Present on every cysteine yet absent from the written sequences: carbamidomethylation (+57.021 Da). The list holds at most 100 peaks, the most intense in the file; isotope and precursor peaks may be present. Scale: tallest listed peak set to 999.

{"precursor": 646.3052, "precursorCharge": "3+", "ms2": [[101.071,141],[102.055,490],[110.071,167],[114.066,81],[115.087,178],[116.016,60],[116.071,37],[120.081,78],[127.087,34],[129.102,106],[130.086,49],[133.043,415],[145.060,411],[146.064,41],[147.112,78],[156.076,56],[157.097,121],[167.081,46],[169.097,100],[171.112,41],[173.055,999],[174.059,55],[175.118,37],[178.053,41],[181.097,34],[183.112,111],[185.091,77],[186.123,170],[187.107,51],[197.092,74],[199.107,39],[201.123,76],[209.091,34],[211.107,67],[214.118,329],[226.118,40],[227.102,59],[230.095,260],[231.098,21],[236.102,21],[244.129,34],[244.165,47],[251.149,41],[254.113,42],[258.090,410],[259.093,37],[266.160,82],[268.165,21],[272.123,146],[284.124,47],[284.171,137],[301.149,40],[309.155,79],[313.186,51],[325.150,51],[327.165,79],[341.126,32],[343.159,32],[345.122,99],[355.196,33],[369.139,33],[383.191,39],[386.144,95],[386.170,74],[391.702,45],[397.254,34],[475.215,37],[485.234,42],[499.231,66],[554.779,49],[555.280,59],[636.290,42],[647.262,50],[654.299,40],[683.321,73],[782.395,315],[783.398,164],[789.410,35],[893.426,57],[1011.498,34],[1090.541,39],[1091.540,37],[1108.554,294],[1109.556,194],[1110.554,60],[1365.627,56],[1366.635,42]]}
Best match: (+43.01)-EVNVSPCPTQPCQLHK
Confidence in the match: 90%
Modified residues: carbamylation on the N-terminus
Molecular formula: C80H129N25O27S2
Theoretical neutral mass: 1935.8931 Da
Intensity explained: 62%
Cleavages seen: 11 of 15
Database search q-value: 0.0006
Organism: Rattus norvegicus
Observed mass: 1935.894 Da
Order taken from the database: P6-C7, T9-Q10, P11-Q13
What each peak is: 101.071 imm Q, 102.055 imm E, 110.071 imm H, 129.102 y1-H2O, 130.086 y1-NH3, 133.043 imm C(cam), 145.060 a1, 146.064 a1+i, 147.112 y1, 173.055 b1, 174.059 b1+i, 244.129 a2, 254.113 b2-H2O, 266.160 y2-H2O, 272.123 b2, 284.171 y2, 301.149 internal NVS, 309.155 internal PTQ-H2O, 313.186 internal VNV, 327.165 internal PTQ, 345.122 internal SPC, 369.139 b3-NH3, 383.191 y6-NH3²⁺, 386.170 b3, 391.702 y6²⁺, 397.254 y3, 485.234 b4, 499.231 internal PCQL, 554.779 y9²⁺, 555.280 y9²⁺+i, 636.290 internal PCQLH, 683.321 y11²⁺, 782.395 y6, 783.398 y6+i, 893.426 y7-NH3, 1011.498 y8, 1090.541 y9-H2O, 1091.540 y9-H2O+i, 1108.554 y9, 1109.556 y9+i, 1110.554 y9+2i, 1365.627 y11, 1366.635 y11+i

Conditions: Source organism: Rattus norvegicus. Experimental condition: method: nanoLC-MS/MS, data-dependent acquisition, label-free. The protease here was trypsin.